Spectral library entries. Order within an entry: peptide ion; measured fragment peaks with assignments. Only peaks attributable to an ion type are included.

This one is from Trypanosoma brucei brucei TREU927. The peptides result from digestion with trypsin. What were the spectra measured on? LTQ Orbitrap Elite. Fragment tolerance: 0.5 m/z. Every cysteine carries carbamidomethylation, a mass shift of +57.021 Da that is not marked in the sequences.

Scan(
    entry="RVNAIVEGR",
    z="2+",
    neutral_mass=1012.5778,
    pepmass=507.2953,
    peaks=[
    (158.10,7.44,"y1-NH3"),
    (175.12,10.25,"y1"),
    (215.17,9.54,"y2-NH3"),
    (232.09,97.76,"y2"),
    (344.25,3.74,"y3-NH3"),
    (441.28,3.63,"b4"),
    (443.24,3.26,"y4-NH3"),
    (460.32,6.48,"y4"),
    (461.27,1.93,"y4 isotope"),
    (554.39,15.39,"b5"),
    (573.46,5.11,"y5"),
    (625.46,3.45,"a6"),
    (644.52,5.05,"y6"),
    (653.45,24.62,"b6"),
    (654.54,6.01,"b6 isotope"),
    (741.51,3.88,"y7-NH3"),
    (754.51,12.00,"a7"),
    (758.53,7.21,"y7"),
    (764.42,4.00,"b7-H2O"),
    (765.50,9.82,"b7-NH3"),
    (766.46,6.36,"b7-NH3 isotope"),
    (782.50,100.00,"b7"),
    (783.50,27.67,"b7 isotope"),
    (839.65,13.82,"b8"),
    (857.56,14.58,"y8"),
    (858.71,3.75,"y8 isotope")
]
)
ID confidence: 0.99

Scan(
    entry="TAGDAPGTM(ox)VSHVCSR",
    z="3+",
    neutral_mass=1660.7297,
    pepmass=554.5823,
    peaks=[
    (173.11,6.67,"b2"),
    (398.27,4.86,"b5-H2O"),
    (496.68,27.82,"y8++"),
    (623.92,46.56,"y11++"),
    (659.49,9.83,"y12++"),
    (745.42,100.00,"y6 or y14++"),
    (781.07,7.77,"y15++")
]
)
ID confidence: 0.95